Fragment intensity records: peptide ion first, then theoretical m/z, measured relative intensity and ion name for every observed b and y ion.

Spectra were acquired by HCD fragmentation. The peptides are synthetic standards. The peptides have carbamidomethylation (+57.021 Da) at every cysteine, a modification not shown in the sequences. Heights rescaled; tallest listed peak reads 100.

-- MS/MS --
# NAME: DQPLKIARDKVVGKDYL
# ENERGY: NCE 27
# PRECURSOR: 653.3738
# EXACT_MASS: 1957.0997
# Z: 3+
[132.102, 10.10] y1+
[244.093, 46.56] b2+
[295.165, 12.13] y2+
[341.146, 3.56] b3+
[583.338, 3.31] b10++
[595.309, 11.94] y5+
[632.356, 11.50] y11++
[632.872, 5.87] b11++
[682.406, 2.22] b12++
[688.898, 16.08] y12++
[694.377, 9.56] y6+
[752.946, 24.48] y13++
[766.446, 3.07] b7+
[774.965, 7.50] b14++
[809.488, 13.65] y14++
[832.478, 11.16] b15++
[858.014, 100.00] y15++
[914.010, 4.20] b16++

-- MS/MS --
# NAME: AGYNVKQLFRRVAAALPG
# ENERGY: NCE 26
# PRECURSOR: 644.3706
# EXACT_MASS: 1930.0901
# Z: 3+
[173.092, 58.06] y2+
[286.176, 1.85] y3+
[292.129, 0.78] b3+
[713.936, 3.82] y13++
[763.470, 2.84] y14++
[787.949, 1.12] b14++
[820.491, 6.88] y15++
[823.468, 13.98] b15++
[880.010, 100.00] b16++
[902.023, 1.67] y16++
[930.534, 1.53] y17++

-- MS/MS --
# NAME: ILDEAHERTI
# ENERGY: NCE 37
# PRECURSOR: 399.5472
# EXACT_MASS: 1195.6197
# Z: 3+
[132.102, 10.84] y1+
[227.175, 3.79] b2+
[233.150, 10.05] y2+
[328.180, 81.01] y5++
[363.698, 22.35] y6++
[389.251, 39.72] y3+
[428.220, 3.16] y7++
[485.733, 19.98] y8++
[518.293, 100.00] y4+
[542.275, 28.34] y9++
[655.352, 93.02] y5+
[726.389, 71.44] y6+
[855.432, 41.31] y7+
[970.459, 40.62] y8+

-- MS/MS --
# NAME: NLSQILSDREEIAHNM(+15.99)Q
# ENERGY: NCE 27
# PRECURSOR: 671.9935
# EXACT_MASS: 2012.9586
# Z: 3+
[147.076, 2.25] y1+
[228.134, 32.42] b2+
[294.112, 3.03] y2+
[315.166, 5.02] b3+
[408.155, 6.53] y3+
[443.225, 2.79] b4+
[545.214, 6.66] y4+
[556.309, 3.04] b5+
[572.264, 2.37] y9++
[616.251, 7.48] y5+
[629.778, 1.82] y10++
[669.393, 0.54] b6+
[673.294, 13.13] y11++
[729.335, 2.64] y6+
[729.836, 27.51] y12++
[786.378, 21.88] y13++
[850.407, 18.84] y14++
[858.377, 0.49] y7+
[860.934, 0.84] b15++
[893.923, 100.00] y15++
[950.465, 1.75] y16++
[1027.553, 0.54] b9+
[1143.521, 0.88] y9+
[1345.580, 0.58] y11+
[1458.664, 0.46] y12+

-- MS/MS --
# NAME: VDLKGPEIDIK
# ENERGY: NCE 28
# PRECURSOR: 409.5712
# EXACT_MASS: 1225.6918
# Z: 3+
[147.113, 32.18] y1+
[215.103, 19.23] b2+
[244.658, 0.24] y4++
[260.197, 95.41] y2+
[328.187, 0.95] b3+
[357.705, 1.31] y6++
[370.203, 1.32] b7++
[375.224, 10.52] y3+
[386.216, 0.28] y7++
[450.263, 46.41] y8++
[456.282, 0.37] b4+
[488.308, 10.67] y4+
[506.806, 41.85] y9++
[513.303, 1.09] b5+
[564.319, 92.97] y10++
[617.350, 3.67] y5+
[714.403, 17.72] y6+
[739.398, 7.06] b7+
[771.425, 100.00] y7+
[852.483, 0.44] b8+
[899.520, 15.39] y8+
[967.509, 1.54] b9+

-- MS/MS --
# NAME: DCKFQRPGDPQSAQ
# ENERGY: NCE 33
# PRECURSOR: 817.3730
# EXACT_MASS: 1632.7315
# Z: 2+
[147.076, 66.60] y1+
[218.114, 19.35] y2+
[276.065, 30.35] b2+
[305.146, 8.26] y3+
[404.160, 8.75] b3+
[495.235, 14.18] b8++
[530.257, 68.65] y5+
[551.228, 15.65] b4+
[552.748, 15.08] b9++
[601.275, 4.00] b10++
[665.304, 15.98] b11++
[679.287, 5.83] b5+
[679.844, 5.71] y12++
[708.820, 11.16] b12++
[744.338, 17.44] b13++
[759.860, 12.38] y13++
[799.358, 25.15] y8+
[835.388, 32.06] b6+
[955.459, 17.96] y9+
[989.462, 18.47] b8+
[1083.518, 15.89] y10+
[1104.489, 100.00] b9+
[1230.586, 15.17] y11+
[1329.600, 7.55] b11+
[1358.681, 3.41] y12+

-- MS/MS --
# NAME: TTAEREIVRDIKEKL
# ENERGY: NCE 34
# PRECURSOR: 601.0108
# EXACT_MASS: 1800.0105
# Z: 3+
[132.102, 18.03] y1+
[203.103, 15.72] b2+
[260.197, 41.64] y2+
[389.239, 6.27] y3+
[401.209, 0.86] b7++
[403.182, 1.66] b4+
[450.743, 1.41] b8++
[500.811, 1.81] y8++
[517.334, 4.47] y4+
[528.793, 10.02] b9++
[559.283, 3.14] b5+
[586.307, 78.23] b10++
[630.419, 4.67] y5+
[642.849, 9.53] b11++
[688.326, 8.21] b6+
[699.925, 5.48] y11++
[706.896, 100.00] b12++
[745.445, 1.79] y6+
[771.418, 81.17] b13++
[799.965, 6.09] y13++
[801.410, 2.86] b7+
[835.465, 24.21] b14++
[850.489, 3.40] y14++
[900.479, 4.71] b8+

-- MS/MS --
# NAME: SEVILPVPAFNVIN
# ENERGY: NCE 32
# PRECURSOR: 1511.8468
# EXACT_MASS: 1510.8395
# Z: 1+
[217.082, 36.23] b2+
[246.145, 3.74] y2+
[316.150, 100.00] b3+
[429.234, 52.44] b4+
[542.318, 8.50] b5+
[639.371, 8.76] b6+
[738.440, 2.39] b7+
[774.414, 25.05] y7+
[835.492, 2.26] b8+
[970.536, 4.18] y9+
[1379.793, 3.17] b13+

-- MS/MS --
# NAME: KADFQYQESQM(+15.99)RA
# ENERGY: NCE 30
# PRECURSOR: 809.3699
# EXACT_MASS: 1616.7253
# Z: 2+
[200.139, 43.42] b2+
[246.156, 17.36] y2+
[315.166, 94.90] b3+
[393.191, 14.39] y3+
[462.235, 26.49] b4+
[521.250, 12.11] y4+
[590.293, 24.26] b5+
[608.282, 55.10] y5+
[737.325, 50.62] y6+
[745.322, 11.52] y12++
[753.357, 35.79] b6+
[865.383, 68.10] y7+
[881.415, 20.38] b7+
[1010.458, 15.39] b8+
[1028.447, 100.00] y8+
[1156.505, 49.30] y9+
[1303.574, 32.41] y10+
[1418.600, 23.62] y11+
[1489.638, 22.09] y12+

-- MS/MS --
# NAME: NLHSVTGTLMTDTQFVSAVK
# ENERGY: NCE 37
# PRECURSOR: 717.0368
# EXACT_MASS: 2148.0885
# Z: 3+
[147.113, 56.84] y1+
[159.113, 4.18] y3++
[228.134, 5.03] b2+
[246.181, 34.42] y2+
[317.218, 27.12] y3+
[326.674, 1.42] b6++
[365.193, 61.33] b3+
[389.727, 1.17] y7++
[404.250, 100.00] y4+
[405.709, 7.79] b8++
[440.250, 3.23] y8++
[452.225, 45.87] b4+
[462.251, 5.18] b9++
[503.319, 48.46] y5+
[527.771, 1.97] b10++
[551.294, 35.11] b5+
[578.295, 3.13] b11++
[635.808, 1.07] b12++
[650.387, 66.80] y6+
[652.341, 30.08] b6+
[686.332, 6.37] b13++
[709.363, 22.94] b7+
[750.362, 1.33] b14++
[778.446, 22.73] y7+
[810.410, 63.13] b8+
[879.493, 40.53] y8+
[923.495, 32.57] b9+
[994.520, 34.30] y9+
[1054.535, 8.86] b10+
[1095.568, 39.84] y10+
[1155.583, 1.60] b11+
[1226.609, 10.68] y11+
[1270.610, 2.56] b12+

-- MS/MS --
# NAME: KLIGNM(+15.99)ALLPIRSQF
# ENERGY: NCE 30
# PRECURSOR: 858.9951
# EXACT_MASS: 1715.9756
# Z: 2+
[166.086, 6.29] y1+
[242.186, 11.36] b2+
[294.145, 1.74] y2+
[355.270, 20.35] b3+
[412.292, 4.81] b4+
[526.335, 1.93] b5+
[537.278, 11.41] y4+
[650.362, 3.10] y5+
[668.910, 2.98] b12++
[673.370, 2.22] b6+
[738.406, 5.08] y13++
[747.415, 100.00] y6+
[776.456, 9.46] b14++
[857.491, 9.41] b8+
[860.499, 38.72] y7+
[970.575, 18.60] b9+
[973.583, 20.32] y8+
[1044.620, 22.31] y9+
[1191.655, 3.95] y10+
[1305.698, 2.32] y11+
[1362.720, 14.38] y12+
[1475.804, 4.42] y13+

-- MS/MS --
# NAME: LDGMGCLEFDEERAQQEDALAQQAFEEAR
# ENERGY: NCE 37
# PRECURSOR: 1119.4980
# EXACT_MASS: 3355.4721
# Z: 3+
[175.119, 32.13] y1+
[229.118, 36.23] b2+
[246.156, 50.34] y2+
[286.140, 100.00] b3+
[375.199, 27.69] y3+
[417.180, 2.77] b4+
[474.202, 2.57] b5+
[504.241, 14.37] y4+
[634.232, 5.73] b6+
[651.310, 23.86] y5+
[722.347, 33.74] y6+
[850.405, 29.27] y7+
[876.372, 4.69] b15++
[978.464, 36.87] y8+
[980.977, 19.68] y17++
[1045.499, 19.57] y18++
[1049.501, 65.97] y9+
[1110.020, 42.04] y19++
[1162.585, 27.03] y10+
[1167.533, 25.22] y20++
[1233.622, 64.89] y11+
[1241.068, 46.36] y21++
[1305.589, 30.57] y22++
[1348.649, 17.69] y12+
[1353.592, 8.18] b24++
[1362.131, 25.85] y23++
[1442.146, 9.13] y24++
[1470.657, 29.88] y25++
[1477.692, 10.04] y13+
[1491.648, 3.47] b26++
[1536.177, 3.09] y26++
[1564.688, 4.77] y27++
[1605.750, 5.15] y14+
[1622.201, 1.81] y28++
[1623.678, 2.20] b14+
[1733.809, 3.40] y15+
[1804.846, 4.46] y16+